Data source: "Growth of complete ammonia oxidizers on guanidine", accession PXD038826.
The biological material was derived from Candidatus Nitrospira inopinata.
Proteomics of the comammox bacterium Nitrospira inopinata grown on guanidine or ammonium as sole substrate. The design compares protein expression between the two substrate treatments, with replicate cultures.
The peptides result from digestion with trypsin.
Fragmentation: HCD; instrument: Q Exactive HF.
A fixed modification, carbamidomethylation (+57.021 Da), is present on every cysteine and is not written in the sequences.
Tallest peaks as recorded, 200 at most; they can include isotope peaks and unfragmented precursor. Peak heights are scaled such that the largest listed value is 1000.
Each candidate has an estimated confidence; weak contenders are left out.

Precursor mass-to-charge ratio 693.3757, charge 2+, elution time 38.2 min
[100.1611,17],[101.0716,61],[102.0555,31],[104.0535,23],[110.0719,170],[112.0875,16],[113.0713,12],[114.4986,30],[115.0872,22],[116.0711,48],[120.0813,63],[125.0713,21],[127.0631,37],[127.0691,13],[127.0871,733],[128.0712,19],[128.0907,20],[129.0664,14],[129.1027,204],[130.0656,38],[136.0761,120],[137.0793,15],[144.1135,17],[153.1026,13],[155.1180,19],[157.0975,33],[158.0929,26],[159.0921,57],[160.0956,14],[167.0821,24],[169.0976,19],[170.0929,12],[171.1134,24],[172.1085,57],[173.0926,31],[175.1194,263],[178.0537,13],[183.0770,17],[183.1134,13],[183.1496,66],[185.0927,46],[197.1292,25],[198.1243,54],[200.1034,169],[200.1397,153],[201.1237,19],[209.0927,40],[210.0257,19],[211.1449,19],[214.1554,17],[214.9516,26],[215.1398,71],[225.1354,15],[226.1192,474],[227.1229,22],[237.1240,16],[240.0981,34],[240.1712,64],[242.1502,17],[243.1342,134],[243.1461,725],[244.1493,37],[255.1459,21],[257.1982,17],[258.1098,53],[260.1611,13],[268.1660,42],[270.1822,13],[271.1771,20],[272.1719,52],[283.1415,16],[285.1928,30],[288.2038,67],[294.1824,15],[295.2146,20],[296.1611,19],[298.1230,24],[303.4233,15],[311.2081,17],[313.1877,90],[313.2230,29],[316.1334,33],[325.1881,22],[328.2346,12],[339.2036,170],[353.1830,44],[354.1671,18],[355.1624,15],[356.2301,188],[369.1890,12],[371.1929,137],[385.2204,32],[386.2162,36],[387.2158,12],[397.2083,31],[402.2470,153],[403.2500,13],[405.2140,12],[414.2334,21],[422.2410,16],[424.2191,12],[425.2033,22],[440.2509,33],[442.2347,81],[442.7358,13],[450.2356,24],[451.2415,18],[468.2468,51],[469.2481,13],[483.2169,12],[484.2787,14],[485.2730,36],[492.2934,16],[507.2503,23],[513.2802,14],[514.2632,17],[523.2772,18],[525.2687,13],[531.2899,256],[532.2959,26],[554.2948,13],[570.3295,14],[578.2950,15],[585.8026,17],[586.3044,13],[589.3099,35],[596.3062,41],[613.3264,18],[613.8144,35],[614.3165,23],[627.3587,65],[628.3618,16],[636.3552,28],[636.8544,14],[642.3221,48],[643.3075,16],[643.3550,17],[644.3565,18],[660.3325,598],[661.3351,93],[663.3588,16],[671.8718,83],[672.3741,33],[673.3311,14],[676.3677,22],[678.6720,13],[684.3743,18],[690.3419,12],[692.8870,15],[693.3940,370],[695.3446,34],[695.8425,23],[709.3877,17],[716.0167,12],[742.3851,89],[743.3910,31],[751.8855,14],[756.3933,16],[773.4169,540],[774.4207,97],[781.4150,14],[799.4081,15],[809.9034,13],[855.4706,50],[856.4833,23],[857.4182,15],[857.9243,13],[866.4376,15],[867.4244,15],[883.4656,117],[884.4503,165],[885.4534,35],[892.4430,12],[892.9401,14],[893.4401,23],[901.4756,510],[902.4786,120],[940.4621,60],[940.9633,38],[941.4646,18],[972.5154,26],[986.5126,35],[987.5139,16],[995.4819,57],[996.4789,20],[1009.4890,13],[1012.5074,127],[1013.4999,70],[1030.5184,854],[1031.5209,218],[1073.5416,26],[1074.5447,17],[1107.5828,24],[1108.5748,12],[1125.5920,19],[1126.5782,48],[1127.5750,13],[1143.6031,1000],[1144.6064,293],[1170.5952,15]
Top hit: AK[Carbamyl]LEQIEENLR (tentative); [Carbamyl]-AKLEQIEENLR (doubtful)
Species: Candidatus Nitrospira
Peak identities (first sequence):
| m/z | ion |
|---|---|
| 1143.6031 | y9 |
| 1030.5184 | y8 |
| 243.1461 | b2 |
| 660.3325 | y5 |
| 773.4169 | y6 |
| 901.4756 | y7 |
| 226.1192 | b2-17 |
| 1144.6064 | y9 iso1 |
| 175.1194 | y1 |
| 531.2899 | y4 |
| 1031.5209 | y8 iso1 |
| 356.2301 | b3 |
| 339.2036 | b3-17 |
| 884.4503 | y7-17 |
| 402.2470 | y3 |
| 371.1929 | int(LEQ) |
| 243.1342 | int(LE) |
| 1012.5074 | y8-18 |
| 902.4786 | y7 iso1 |
| 883.4656 | y7-18 |
| 774.4207 | y6 iso1 |
| 661.3351 | y5 iso1 |
| 442.2347 | y7-18^2 |
| 215.1398 | int(LE-28) |
| 288.2038 | y2 |
| 101.0716 | Imm-Q |
| 258.1098 | int(EQ) |
| 468.2468 | b4-17 |
| 642.3221 | y5-18 |
| 1126.5782 | y9-17 |
| 353.1830 | int(LEQ-18) |
| 596.3062 | b5-17 |
| 244.1493 | b2 iso1 |
| 485.2730 | b4 |
| 885.4534 | y7-17 iso1 |
| 240.0981 | int(EQ-18) |
| 385.2204 | y3-17 |
| 102.0555 | Imm-E |
| 285.1928 | int(K[Carbamyl]L) |
| 532.2959 | y4 iso1 |
| 158.0929 | y1-17 |
| 507.2503 | y8-17^2 |
| 227.1229 | b2-17 iso1 |
| 414.2334 | int(K[Carbamyl]LE) |
| 271.1771 | y2-17 |
| 1125.5920 | y9-18 |
| 613.3264 | b5 |
| 684.3743 | precursor-18^2 |
| 242.1502 | int(QI) |
| 514.2632 | y4-17 |
| 214.1554 | int(QI-28) |
| 257.1982 | int(K[Carbamyl]L-28) |
| 709.3877 | b6-17 |
| 643.3075 | y5-17 |
| 112.0875 | Imm-R-17 |
| 756.3933 | y6-17 |
| 225.1354 | b2-18 |
| 513.2802 | y4-18 |
| 484.2787 | int(LEQI) |
| 403.2500 | y3 iso1 |
| 469.2481 | b4-17 iso1 |
| 442.7358 | y7-18^2 iso1 |
| 1127.5750 | y9-17 iso1 |
| 328.2346 | a3 |